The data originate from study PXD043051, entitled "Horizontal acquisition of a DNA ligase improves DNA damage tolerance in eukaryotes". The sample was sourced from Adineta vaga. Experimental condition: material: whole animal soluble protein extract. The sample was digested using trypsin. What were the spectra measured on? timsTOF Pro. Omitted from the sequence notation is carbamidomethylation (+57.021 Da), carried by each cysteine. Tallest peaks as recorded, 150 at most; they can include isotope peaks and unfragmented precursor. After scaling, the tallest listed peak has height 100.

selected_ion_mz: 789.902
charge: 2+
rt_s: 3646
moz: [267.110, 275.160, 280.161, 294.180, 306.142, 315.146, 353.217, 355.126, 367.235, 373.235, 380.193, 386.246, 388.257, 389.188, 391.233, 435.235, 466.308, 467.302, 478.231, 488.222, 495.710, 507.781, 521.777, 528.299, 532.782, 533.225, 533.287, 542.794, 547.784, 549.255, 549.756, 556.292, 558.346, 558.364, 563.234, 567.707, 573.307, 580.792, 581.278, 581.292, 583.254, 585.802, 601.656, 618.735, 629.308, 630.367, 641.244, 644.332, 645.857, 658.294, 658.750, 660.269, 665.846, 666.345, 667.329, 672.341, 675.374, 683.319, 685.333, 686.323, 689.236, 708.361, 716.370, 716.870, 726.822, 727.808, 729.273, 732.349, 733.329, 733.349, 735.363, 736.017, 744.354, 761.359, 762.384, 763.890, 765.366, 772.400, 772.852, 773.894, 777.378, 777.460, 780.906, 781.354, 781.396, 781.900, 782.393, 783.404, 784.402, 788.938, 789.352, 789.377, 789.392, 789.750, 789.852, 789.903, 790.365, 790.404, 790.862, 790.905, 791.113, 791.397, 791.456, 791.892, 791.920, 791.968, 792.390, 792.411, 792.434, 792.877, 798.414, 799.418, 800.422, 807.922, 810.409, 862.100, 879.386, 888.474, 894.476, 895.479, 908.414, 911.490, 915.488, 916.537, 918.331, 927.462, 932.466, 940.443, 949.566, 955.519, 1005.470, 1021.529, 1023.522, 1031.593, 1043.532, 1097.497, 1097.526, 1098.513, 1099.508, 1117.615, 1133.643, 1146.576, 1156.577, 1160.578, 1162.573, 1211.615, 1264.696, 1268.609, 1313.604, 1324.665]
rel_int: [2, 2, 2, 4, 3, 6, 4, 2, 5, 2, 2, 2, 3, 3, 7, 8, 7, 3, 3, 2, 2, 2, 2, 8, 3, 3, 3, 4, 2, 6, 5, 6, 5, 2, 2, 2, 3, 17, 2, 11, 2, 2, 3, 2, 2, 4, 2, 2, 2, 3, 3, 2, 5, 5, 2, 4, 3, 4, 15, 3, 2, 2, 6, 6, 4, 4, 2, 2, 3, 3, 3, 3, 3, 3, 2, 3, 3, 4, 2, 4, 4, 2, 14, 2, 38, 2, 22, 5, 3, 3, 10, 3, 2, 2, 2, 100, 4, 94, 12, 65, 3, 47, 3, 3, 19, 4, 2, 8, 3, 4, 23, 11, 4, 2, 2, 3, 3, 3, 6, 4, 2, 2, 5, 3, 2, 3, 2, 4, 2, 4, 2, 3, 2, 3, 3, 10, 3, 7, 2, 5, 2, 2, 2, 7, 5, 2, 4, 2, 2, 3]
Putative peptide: FTGIHEIPFNEFK, 99%
Mods: none
Chemical formula: C76H107N17O20
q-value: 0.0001
Assigned peaks:
294.180  y2
306.142  b3
380.193  internal IHE
521.777  b9^2
528.299  a5
556.292  b5
580.792  y9^2
581.292  y9^2 13C
665.846  y11^2
666.345  y11^2 13C
667.329  b6-H2O
685.333  b6
716.370  y12^2
716.870  y12^2 13C
780.906  p-H2O^2
781.396  y6
782.393  y6 13C
789.903  p^2
790.404  p^2 13C
790.905  p^2 13C2
798.414  b7
799.418  b7 13C
800.422  b7 13C2
894.476  y7
895.479  y7 13C
1023.522  y8
1156.577  b10
1160.578  y9
1268.609  b11-NH3